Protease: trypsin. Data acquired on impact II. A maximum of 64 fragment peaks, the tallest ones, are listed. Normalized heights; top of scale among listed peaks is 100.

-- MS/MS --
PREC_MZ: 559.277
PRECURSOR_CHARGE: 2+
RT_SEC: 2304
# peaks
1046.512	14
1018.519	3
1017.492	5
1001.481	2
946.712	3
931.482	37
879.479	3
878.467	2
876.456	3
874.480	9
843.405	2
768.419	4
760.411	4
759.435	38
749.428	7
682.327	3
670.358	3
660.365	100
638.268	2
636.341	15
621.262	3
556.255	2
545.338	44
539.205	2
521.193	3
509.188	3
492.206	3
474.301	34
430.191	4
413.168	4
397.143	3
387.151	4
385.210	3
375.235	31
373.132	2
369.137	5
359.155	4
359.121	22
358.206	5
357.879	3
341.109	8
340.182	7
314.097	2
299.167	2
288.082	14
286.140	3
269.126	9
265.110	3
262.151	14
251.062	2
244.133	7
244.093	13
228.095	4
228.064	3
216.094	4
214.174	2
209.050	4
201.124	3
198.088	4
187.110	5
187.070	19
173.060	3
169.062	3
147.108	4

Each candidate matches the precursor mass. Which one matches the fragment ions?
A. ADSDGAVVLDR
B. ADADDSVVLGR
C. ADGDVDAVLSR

ADGDVDAVLSR, option C.

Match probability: 99%
Identified fragments: 262.151 y2; 375.235 y3; 474.301 y4; 545.338 y5; 660.365 y6; 759.435 y7; 931.482 y9; 1046.512 y10; 187.070 b2; 244.093 b3; 359.121 b4; 358.206 y3-NH3; 169.062 b2-H2O; 341.109 b4-H2O; 216.094 a3; 201.124 internal LS; 286.140 internal VDA; 288.082 internal DGD; 385.210 internal VDAV; 387.151 internal DGDV